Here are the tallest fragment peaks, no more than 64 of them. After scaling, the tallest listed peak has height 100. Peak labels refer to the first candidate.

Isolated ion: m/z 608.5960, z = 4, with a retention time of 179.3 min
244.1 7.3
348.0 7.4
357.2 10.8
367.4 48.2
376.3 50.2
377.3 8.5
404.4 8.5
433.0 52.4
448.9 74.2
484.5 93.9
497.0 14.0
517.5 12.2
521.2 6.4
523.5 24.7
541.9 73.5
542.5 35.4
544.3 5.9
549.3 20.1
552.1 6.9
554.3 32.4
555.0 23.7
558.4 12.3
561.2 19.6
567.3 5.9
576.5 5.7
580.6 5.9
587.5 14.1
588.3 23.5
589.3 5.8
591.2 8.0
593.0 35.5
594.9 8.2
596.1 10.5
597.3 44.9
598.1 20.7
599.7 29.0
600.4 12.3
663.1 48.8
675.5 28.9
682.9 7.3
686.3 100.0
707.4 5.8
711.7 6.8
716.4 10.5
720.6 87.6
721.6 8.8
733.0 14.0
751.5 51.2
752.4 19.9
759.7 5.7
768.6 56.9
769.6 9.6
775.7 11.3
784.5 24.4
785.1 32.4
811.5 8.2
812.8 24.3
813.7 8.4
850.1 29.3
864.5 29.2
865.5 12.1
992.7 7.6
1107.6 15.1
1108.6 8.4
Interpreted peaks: 484.5 y4²⁺ | 720.6 y8²⁺ | 448.9 y3²⁺ | 541.9 y5²⁺ | 768.6 b12²⁺ | 751.5 b5 | 376.3 y1 | 663.1 y7²⁺ | 367.4 y2²⁺ | 554.3 b8²⁺ | 850.1 b13²⁺ | 864.5 b6 | 675.5 b10²⁺ | 523.5 y9³⁺ | 784.5 y9²⁺ | 588.3 b4 | 752.4 b5 isotope | 561.2 y10³⁺ | 1107.6 b8 | 497.0 b7²⁺ | 733.0 b11²⁺ | 517.5 b3 | 865.5 b6 isotope | 775.7 y9-H2O²⁺ | 716.4 y2-NH3 | 377.3 y1 isotope | 1108.6 b8 isotope | 992.7 b7 | 589.3 b4 isotope | 759.7 b12-H2O²⁺
Best hit: (+229.16)-VTSAYLQDIEDAYK(+229.16)K(+229.16) (almost certain, 99%)
Mods: a TMT 6/10/11-plex tag on the N-terminus, a TMT 6/10/11-plex tag on K14 and a TMT 6/10/11-plex tag on K15; Formula: C102[13C]12H182N21[15N]3O33; Precursor mass error: -2.7 ppm; Matched intensity: 61%; Bonds covered: 11 of 14; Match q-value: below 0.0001; Observed mass: 2430.355 Da

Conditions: In terms of species, the sample is from Rattus norvegicus. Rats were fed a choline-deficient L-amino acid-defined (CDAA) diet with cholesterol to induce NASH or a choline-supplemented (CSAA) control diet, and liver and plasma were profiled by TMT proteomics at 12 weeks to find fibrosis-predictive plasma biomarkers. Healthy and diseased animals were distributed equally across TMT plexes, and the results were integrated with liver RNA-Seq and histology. The sample: strain: Han Wistar (RjHan:WI); time: 12 weeks on diet; diet: CDAA and CSAA animals mixed in one TMT plex. Protein digestion was performed with trypsin. Measured on Orbitrap Fusion Lumos (CID). Fragment m/z values are accurate only to about 0.5.